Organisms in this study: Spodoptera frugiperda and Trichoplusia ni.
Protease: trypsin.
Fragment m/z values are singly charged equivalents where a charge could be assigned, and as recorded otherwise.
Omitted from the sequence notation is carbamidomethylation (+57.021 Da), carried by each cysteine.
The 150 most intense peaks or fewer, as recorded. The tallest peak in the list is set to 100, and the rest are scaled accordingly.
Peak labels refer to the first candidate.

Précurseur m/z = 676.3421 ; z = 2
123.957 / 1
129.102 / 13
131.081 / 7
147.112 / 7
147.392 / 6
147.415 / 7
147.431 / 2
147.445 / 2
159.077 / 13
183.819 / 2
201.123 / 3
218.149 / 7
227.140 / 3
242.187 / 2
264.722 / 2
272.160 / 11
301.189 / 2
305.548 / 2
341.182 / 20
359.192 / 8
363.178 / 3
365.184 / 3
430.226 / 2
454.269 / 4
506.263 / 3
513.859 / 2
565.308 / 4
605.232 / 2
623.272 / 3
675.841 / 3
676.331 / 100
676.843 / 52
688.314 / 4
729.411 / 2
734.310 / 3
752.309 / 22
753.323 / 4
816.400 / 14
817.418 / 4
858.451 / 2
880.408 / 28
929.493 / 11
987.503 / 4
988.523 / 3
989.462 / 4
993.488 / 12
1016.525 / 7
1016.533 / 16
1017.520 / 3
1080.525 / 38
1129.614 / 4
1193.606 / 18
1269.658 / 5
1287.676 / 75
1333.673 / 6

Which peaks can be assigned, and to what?
y1	147.112
y2	218.149
y3	365.184
y5	623.272
y6	752.309
y7	880.408
y8	993.488
y9	1080.525
y10	1193.606
b2	159.077
b3	272.160
b4	359.192
b7	729.411
b8	858.451
b9	987.503
y1-18	129.102
y2-17	201.123
y3-64	301.189
y4-64	430.226
y6-64	688.314
y6-18	734.310
y8-64	929.493
y9-64	1016.525
y10-64	1129.614
b4-18	341.182
b5-18	454.269
a2	131.081
int(LK)	242.187
y9-64+i	1017.520

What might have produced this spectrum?
SALSLKEEEM[Oxidation]AK, probability 99%

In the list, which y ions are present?
y1, y2, y3, y5, y6, y7, y8, y9 and y10.